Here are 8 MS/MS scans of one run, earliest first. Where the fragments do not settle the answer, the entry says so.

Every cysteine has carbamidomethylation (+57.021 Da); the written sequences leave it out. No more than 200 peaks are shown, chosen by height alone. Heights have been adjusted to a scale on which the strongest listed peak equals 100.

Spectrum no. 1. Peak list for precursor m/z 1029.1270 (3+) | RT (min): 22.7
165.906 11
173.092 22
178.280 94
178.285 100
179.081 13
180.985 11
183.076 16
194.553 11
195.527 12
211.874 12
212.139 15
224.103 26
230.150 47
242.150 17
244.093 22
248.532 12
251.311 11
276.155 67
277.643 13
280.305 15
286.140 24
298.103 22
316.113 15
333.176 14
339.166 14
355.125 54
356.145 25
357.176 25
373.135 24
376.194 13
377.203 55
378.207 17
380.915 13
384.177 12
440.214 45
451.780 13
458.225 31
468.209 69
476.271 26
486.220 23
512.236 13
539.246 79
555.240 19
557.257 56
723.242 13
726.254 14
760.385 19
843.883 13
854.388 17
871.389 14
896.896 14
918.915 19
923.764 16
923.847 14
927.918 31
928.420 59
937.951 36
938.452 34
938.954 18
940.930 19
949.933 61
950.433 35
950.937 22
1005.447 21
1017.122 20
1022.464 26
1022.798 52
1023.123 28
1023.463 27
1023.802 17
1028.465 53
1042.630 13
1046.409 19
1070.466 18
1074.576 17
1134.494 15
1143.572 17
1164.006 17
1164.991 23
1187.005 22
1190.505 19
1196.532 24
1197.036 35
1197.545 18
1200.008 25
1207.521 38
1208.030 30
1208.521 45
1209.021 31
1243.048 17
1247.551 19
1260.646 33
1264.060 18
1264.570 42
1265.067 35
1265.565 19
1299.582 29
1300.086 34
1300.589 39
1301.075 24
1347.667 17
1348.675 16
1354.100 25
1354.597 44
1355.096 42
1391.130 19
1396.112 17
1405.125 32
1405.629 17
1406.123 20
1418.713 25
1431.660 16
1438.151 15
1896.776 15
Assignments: no assignments
Proposed sequence: unassigned

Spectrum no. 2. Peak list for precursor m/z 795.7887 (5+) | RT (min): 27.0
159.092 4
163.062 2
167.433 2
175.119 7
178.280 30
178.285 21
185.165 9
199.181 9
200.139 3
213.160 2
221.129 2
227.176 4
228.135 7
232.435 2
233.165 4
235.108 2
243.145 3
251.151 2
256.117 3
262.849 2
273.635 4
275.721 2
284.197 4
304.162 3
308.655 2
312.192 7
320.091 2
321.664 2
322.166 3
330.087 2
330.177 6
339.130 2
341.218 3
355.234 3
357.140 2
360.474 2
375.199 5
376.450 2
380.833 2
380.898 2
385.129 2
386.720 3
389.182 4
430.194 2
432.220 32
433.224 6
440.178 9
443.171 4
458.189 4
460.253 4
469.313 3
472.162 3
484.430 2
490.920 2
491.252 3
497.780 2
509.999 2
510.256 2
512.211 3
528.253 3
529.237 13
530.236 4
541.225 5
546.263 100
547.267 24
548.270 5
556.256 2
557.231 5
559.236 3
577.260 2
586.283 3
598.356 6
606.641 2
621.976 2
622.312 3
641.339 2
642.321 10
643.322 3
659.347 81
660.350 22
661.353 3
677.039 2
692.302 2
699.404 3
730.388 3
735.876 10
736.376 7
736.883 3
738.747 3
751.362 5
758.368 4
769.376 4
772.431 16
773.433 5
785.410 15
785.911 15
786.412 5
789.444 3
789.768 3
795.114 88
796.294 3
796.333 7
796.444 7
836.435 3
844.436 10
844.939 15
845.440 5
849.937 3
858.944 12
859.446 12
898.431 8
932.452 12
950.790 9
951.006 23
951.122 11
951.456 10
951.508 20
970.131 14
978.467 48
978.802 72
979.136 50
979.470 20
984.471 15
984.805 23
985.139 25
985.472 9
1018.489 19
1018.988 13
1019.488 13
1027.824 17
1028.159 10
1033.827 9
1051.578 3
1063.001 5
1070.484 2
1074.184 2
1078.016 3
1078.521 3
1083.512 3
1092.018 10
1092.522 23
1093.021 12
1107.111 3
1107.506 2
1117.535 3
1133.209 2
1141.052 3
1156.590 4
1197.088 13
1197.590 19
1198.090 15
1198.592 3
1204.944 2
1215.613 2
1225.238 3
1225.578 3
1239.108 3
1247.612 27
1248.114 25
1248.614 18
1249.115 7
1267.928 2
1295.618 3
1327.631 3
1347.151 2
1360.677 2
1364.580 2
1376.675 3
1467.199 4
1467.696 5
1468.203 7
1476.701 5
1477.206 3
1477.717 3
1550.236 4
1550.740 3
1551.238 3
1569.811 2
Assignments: 175.119 y_1 +R | 304.162 y_2 +E | 375.199 y_3 +A | 432.220 y_4 +G | 546.263 y_5 +N | 273.635 y_5^2 | 659.347 y_6 +I | 330.177 y_6^2 | 772.431 y_7 +I | 386.720 y_7^2 | 460.253 y_8^2 +F | 528.253 y_5-18 | 529.237 y_5-17 | 641.339 y_6-18 | 642.321 y_6-17 | 321.664 y_6-17^2 | 1376.675 y_13-18 | 341.218 internal IIN | 433.224 y_4 M+1 | 530.236 y_5-17 M+1 | 547.267 y_5 M+1 | 548.270 y_5 M+2 | 643.322 y_6-17 M+1 | 660.350 y_6 M+1 | 661.353 y_6 M+2 | 773.433 y_7 M+1
Proposed sequence: LQNKETGELKEQEVFMGDFPLM(ox)TESGTFIINGAER (confidence 0.30) or LQNKETGELKEQEVFM(ox)GDFPLMTESGTFIINGAER (confidence 0.30) or none of these (confidence 0.40)

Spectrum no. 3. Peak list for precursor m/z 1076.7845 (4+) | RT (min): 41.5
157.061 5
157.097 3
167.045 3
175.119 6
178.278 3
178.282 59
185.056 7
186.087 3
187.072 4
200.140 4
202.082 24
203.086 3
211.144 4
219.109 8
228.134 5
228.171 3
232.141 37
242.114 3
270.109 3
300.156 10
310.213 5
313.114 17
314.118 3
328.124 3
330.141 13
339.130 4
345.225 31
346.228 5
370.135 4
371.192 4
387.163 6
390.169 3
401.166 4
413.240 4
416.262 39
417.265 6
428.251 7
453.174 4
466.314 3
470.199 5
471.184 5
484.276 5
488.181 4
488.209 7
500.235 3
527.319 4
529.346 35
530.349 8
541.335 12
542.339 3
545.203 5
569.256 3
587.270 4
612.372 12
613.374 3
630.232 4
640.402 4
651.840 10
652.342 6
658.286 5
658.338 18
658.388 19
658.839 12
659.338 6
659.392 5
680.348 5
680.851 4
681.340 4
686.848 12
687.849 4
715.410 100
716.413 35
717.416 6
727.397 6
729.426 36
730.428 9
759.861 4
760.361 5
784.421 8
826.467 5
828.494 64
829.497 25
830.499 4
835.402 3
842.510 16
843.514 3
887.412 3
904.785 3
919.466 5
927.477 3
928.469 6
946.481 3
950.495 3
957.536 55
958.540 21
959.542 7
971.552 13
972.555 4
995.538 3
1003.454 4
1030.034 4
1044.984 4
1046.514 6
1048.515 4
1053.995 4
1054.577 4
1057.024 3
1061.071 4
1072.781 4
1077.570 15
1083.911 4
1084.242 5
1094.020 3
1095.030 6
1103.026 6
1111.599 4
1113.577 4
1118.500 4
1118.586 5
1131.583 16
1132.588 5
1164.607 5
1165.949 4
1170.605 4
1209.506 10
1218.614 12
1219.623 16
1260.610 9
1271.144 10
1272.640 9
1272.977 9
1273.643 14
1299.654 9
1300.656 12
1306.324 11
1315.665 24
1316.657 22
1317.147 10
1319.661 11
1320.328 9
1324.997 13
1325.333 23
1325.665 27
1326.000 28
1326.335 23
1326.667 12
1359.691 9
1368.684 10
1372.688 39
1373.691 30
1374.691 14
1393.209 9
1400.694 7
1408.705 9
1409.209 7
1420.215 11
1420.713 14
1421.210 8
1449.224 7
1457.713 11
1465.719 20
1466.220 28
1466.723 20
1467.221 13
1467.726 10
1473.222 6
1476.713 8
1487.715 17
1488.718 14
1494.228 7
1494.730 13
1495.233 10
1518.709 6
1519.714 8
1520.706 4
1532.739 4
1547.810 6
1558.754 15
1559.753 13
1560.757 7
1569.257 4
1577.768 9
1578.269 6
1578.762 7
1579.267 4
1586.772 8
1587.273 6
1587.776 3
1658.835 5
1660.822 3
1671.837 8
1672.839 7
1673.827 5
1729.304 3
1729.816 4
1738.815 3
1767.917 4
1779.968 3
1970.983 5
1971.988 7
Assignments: 175.119 y_1 +R | 232.141 y_2 +G | 345.225 y_3 +L | 416.262 y_4 +A | 529.346 y_5 +L | 658.388 y_6 +E | 715.410 y_7 +G | 1300.656 y_25^2 | 1219.623 y_34^3 | 202.082 b_2 +SN | 330.141 b_3 +Q | 387.163 b_4 +G | 488.209 b_5 +T | 1209.506 b_10 | 1518.709 b_13 +PIV | 759.861 b_13^2 | 1003.454 b_18^2 | 185.056 b_2-17 | 313.114 b_3-17 | 370.135 b_4-17 | 470.199 b_5-18 | 471.184 b_5-17 | 630.232 b_6-18 | 242.114 internal GPS | 270.109 internal DGP | 300.156 internal GEI | 310.213 internal PIV | 371.192 internal GELA | 401.166 internal VGDE | 413.240 internal GEIL | 428.251 internal KGEI | 466.314 internal RPIV | 203.086 b_2 M+1 | 314.118 b_3-17 M+1 | 346.228 y_3 M+1 | 417.265 y_4 M+1 | 530.349 y_5 M+1 | 659.392 y_6 M+1 | 716.413 y_7 M+1 | 717.416 y_7 M+2 | 760.361 b_13^2 M+1 | 1519.714 b_13 M+1 | 1520.706 b_13 M+2
Proposed sequence: SNQGTCYNQRPIVSVGDEVEKGEILADGPSMEKGELALGR (confidence 0.90)
Molecular formula: C180H295N53O65S2
Calculated monoisotopic mass: 4303.0849 Da
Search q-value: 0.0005

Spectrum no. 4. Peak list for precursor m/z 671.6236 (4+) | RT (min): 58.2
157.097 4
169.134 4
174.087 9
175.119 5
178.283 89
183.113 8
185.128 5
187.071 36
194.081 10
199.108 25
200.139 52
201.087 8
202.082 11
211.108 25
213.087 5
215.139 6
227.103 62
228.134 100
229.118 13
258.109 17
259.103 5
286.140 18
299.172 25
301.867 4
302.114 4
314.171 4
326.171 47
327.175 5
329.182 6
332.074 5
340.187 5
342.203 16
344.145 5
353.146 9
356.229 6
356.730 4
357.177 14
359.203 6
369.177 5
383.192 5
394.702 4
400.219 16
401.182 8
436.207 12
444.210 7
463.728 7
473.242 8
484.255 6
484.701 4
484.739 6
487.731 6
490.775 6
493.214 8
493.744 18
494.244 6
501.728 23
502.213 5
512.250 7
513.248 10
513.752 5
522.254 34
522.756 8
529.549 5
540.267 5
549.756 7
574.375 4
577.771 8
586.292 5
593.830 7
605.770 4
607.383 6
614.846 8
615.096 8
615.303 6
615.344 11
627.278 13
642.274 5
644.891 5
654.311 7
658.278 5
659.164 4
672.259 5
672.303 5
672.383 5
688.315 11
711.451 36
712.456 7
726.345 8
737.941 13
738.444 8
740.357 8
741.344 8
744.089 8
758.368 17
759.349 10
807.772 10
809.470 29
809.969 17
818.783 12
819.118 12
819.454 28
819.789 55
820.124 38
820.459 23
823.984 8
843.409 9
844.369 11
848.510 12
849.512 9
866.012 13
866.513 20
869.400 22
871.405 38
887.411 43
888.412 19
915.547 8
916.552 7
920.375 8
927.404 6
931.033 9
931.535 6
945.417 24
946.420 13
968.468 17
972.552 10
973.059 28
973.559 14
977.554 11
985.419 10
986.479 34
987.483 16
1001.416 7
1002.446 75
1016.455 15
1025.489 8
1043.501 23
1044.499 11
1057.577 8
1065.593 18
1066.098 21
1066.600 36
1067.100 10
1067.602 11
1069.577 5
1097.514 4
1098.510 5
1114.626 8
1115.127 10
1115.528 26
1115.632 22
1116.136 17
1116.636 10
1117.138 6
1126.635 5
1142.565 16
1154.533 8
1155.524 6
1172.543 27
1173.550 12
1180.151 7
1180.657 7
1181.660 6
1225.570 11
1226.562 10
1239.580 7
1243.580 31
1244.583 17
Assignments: 175.119 y_1 +R | 711.451 y_6 | 356.229 y_6^2 | 848.510 y_7 +H | 977.554 y_8 +E | 737.941 y_12^2 | 1115.632 y_18^2 | 744.089 y_18^3 | 1180.151 y_19^2 +E | 819.454 y_20^3 +P | 228.134 b_2 +VQ | 211.108 b_2-17 | 200.139 a_2 | 356.730 y_6^2 M+1 | 712.456 y_6 M+1 | 738.444 y_12^2 M+1 | 819.789 y_20^3 M+1 | 820.124 y_20^3 M+2 | 820.459 y_20^3 M+3 | 849.512 y_7 M+1 | 1116.136 y_18^2 M+1 | 1116.636 y_18^2 M+2 | 1117.138 y_18^2 M+3 | 1180.657 y_19^2 M+1
Proposed sequence: VQPEIWDVLEEVIREHPVLLNR (confidence 0.90)
Molecular formula: C122H195N33O35
Calculated monoisotopic mass: 2682.4493 Da
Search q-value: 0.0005

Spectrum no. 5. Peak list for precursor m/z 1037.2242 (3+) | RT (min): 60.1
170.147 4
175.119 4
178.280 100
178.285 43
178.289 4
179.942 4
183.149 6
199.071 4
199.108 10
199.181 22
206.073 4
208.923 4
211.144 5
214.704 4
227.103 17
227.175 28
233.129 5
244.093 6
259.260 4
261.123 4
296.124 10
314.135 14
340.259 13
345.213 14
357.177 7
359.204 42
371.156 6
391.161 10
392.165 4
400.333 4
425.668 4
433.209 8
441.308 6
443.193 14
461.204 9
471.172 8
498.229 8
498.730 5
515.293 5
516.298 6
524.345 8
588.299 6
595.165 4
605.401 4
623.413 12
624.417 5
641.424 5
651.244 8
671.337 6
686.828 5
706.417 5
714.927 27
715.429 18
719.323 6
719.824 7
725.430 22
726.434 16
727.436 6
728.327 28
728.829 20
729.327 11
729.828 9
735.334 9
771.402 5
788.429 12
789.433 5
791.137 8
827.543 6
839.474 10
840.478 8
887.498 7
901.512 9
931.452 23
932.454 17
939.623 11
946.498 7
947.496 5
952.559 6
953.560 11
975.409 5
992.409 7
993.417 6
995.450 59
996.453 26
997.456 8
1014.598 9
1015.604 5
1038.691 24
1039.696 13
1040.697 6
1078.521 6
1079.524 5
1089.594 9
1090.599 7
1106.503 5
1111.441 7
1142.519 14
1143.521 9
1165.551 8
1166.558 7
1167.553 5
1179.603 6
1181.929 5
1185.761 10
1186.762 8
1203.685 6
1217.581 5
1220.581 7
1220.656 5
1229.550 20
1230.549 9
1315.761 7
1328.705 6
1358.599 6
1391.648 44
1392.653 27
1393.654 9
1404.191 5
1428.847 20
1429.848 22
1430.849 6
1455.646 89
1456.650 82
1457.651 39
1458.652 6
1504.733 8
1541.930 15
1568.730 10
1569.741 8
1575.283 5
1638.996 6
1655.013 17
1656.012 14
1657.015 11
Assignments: 345.213 y_3 +PTK | 588.299 y_5 +NE | 735.334 y_6 +M(ox) | 995.450 y_8 +PY | 498.229 y_8^2 | 1142.519 y_9 +F | 1229.550 y_10 +S | 1358.599 y_11 +E | 1455.646 y_12 +P | 728.327 y_12^2 | 1568.730 y_13 +L | 227.175 b_2 +LL | 340.259 b_3 +I | 441.308 b_4 +T | 641.424 b_6 +TV | 939.623 b_9 +GKL | 1185.761 b_11 +VF | 1428.847 b_13 +NE | 714.927 b_13^2 | 1541.930 b_14 +I | 1655.013 b_15 +L | 671.337 y_6-64 | 931.452 y_8-64 | 1078.521 y_9-64 | 1165.551 y_10-64 | 1391.648 y_12-64 | 719.323 y_12-18^2 | 1504.733 y_13-64 | 524.345 b_5-18 | 623.413 b_6-18 | 706.417 b_13-17^2 | 199.181 a_2 | 296.124 internal PES-18 | 314.135 internal PES | 357.177 internal NEI | 391.161 internal FNE | 461.204 internal PESF | 651.244 internal PYM(ox)NE | 392.165 internal FNE M+1 | 498.730 y_8^2 M+1 | 624.417 b_6-18 M+1 | 715.429 b_13^2 M+1 | 719.824 y_12-18^2 M+1 | 728.829 y_12^2 M+1 | 729.327 y_12^2 M+2 | 729.828 y_12^2 M+3 | 932.454 y_8-64 M+1 | 996.453 y_8 M+1 | 997.456 y_8 M+2 | 1079.524 y_9-64 M+1 | 1143.521 y_9 M+1 | 1166.558 y_10-64 M+1 | 1167.553 y_10-64 M+2 | 1186.762 b_11 M+1 | 1230.549 y_10 M+1 | 1392.653 y_12-64 M+1 | 1393.654 y_12-64 M+2 | 1429.848 b_13 M+1 | 1430.849 b_13 M+2 | 1456.650 y_12 M+1 | 1457.651 y_12 M+2 | 1458.652 y_12 M+3 | 1569.741 y_13 M+1 | 1656.012 b_15 M+1 | 1657.015 b_15 M+2
Proposed sequence: LLITTVGKLVFNEILPESFPYM(ox)NEPTK (confidence 0.99)
Molecular formula: C145H229N31O42S
Calculated monoisotopic mass: 3108.6457 Da
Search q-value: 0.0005

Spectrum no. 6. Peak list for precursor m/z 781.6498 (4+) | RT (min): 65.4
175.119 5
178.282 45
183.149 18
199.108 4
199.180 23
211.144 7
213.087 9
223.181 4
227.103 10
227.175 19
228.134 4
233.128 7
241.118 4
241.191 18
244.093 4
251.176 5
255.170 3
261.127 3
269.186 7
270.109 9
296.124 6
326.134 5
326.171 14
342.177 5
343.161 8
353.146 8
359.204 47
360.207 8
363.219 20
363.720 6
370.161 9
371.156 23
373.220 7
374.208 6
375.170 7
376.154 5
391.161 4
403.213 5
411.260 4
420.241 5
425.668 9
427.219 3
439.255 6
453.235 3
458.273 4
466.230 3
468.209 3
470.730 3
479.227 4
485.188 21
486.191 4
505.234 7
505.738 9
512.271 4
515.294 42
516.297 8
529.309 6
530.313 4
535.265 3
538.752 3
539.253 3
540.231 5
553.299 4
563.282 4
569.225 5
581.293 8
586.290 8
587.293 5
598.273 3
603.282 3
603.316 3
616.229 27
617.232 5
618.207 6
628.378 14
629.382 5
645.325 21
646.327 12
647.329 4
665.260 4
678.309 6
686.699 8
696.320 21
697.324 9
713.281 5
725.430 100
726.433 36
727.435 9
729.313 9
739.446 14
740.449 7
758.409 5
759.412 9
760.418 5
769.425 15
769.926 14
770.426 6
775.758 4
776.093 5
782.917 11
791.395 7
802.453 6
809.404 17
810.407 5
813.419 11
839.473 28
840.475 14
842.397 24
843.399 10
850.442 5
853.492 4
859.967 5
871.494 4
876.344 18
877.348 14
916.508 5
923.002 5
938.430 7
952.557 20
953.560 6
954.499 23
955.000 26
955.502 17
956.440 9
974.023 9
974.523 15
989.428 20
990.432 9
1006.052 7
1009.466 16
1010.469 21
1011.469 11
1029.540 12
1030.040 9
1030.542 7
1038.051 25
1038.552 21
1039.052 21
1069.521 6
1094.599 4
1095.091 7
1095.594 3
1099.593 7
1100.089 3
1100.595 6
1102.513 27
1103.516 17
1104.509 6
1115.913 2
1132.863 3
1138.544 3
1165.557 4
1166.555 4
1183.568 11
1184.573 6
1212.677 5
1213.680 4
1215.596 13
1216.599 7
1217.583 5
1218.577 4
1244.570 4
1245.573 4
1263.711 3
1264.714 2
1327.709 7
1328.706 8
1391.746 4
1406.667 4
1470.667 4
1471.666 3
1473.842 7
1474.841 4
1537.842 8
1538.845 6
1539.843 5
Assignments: 175.119 y_1 +R | 359.204 y_3 +PS | 458.273 y_4 +V | 515.294 y_5 +G | 628.378 y_6 +L | 725.430 y_7 +P | 363.219 y_7^2 | 839.473 y_8 +N | 420.241 y_8^2 | 952.557 y_9 +L | 974.023 y_18^2 | 439.255 b_4 | 342.177 y_3-17 | 411.260 a_4 | 270.109 internal PDG | 326.171 internal VPE | 374.208 internal YLP | 360.207 y_3 M+1 | 363.720 y_7^2 M+1 | 516.297 y_5 M+1 | 629.382 y_6 M+1 | 726.433 y_7 M+1 | 727.435 y_7 M+2 | 840.475 y_8 M+1 | 953.560 y_9 M+1 | 974.523 y_18^2 M+1
Proposed sequence: IVPEEDMSYLPDGRPIDIMLNPLGVPSR (confidence 0.90)
Molecular formula: C138H223N35O43S2
Calculated monoisotopic mass: 3122.5780 Da
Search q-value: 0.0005

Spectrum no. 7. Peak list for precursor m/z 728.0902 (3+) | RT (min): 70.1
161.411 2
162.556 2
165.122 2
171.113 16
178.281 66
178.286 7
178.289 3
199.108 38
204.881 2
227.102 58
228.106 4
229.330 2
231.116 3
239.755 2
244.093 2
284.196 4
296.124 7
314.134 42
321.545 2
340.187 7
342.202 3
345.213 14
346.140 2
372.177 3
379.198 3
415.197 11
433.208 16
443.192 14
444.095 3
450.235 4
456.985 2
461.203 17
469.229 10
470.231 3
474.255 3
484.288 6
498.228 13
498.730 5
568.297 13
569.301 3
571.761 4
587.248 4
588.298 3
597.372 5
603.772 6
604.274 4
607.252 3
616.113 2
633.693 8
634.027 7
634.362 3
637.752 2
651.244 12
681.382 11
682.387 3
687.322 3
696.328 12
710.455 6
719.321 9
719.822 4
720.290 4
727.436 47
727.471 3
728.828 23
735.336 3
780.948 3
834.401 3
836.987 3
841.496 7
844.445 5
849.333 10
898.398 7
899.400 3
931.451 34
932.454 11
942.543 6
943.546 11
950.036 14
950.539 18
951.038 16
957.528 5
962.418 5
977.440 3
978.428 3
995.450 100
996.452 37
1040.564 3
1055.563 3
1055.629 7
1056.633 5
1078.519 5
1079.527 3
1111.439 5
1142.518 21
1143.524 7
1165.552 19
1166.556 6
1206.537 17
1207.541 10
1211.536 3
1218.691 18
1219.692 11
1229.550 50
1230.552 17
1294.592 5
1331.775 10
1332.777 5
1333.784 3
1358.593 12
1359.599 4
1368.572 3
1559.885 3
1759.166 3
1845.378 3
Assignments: 484.288 y_4 | 597.372 y_5 +I | 710.455 y_6 +L | 841.496 y_7 +M | 942.543 y_8 +T | 1055.629 y_9 +L | 1218.691 y_10 +Y | 1331.775 y_11 +I | 1559.885 y_13 +EV | 836.987 y_14^2 +I | 950.036 y_16^2 +PE | 633.693 y_16^3 | 171.113 b_2 +VA | 284.196 b_3 +I | 634.027 y_16^3 M+1 | 634.362 y_16^3 M+2 | 950.539 y_16^2 M+1 | 951.038 y_16^2 M+2 | 1056.633 y_9 M+1 | 1219.692 y_10 M+1 | 1332.777 y_11 M+1 | 1333.784 y_11 M+2
Proposed sequence: VAIPEIEVIYLTMLIHSIK (confidence 0.90)
Molecular formula: C103H172N22O27S
Calculated monoisotopic mass: 2181.2483 Da
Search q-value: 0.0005

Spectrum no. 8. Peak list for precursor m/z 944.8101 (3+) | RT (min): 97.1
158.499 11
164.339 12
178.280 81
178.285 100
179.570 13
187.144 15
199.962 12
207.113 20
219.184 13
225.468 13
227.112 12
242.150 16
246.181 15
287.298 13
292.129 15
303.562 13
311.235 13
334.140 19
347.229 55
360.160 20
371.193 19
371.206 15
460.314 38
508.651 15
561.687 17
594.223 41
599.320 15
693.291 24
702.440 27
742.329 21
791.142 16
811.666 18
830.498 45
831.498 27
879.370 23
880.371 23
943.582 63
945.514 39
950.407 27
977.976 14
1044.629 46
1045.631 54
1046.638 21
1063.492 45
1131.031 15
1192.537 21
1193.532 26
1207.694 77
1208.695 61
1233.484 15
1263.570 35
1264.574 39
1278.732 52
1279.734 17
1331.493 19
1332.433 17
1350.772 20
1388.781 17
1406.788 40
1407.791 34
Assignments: 246.181 y_2 +VK | 347.229 y_3 +T | 460.314 y_4 +L | 702.440 y_6 +EI | 830.498 y_7 +Q | 1044.629 y_9 +TL | 1207.694 y_10 +Y | 1278.732 y_11 +A | 1406.788 y_13 +GA | 334.140 b_3 +FGE | 594.223 b_5 +ME | 693.291 b_6 +V | 879.370 b_7 +W | 950.407 b_8 +A | 1063.492 b_9 +L | 1192.537 b_10 +E | 1263.570 b_11 +A | 1388.781 y_13-18 | 242.150 internal LQ | 292.129 internal AYG | 360.160 internal MEV | 371.193 internal LQE | 371.206 internal WAL | 831.498 y_7 M+1 | 880.371 b_7 M+1 | 1045.631 y_9 M+1 | 1046.638 y_9 M+2 | 1193.532 b_10 M+1 | 1208.695 y_10 M+1 | 1264.574 b_11 M+1 | 1279.734 y_11 M+1 | 1407.791 y_13 M+1
Proposed sequence: FGEMEVWALEAYGAAYTLQEILTVK (confidence 0.99)
Molecular formula: C132H198N28O39S
Calculated monoisotopic mass: 2831.4092 Da
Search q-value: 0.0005

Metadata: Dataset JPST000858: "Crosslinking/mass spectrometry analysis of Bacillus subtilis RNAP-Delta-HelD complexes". The sample: organism: Bacillus subtilis; material: purified RNA polymerase complex; genotype: RNAP from helD and rpoE (delta) deletion strain; treatment: none (RNAP alone); extract: SEC-enriched crosslinked peptides; fraction: SEC fraction 5. For digestion, trypsin was used. Instrument used: Orbitrap Fusion Lumos.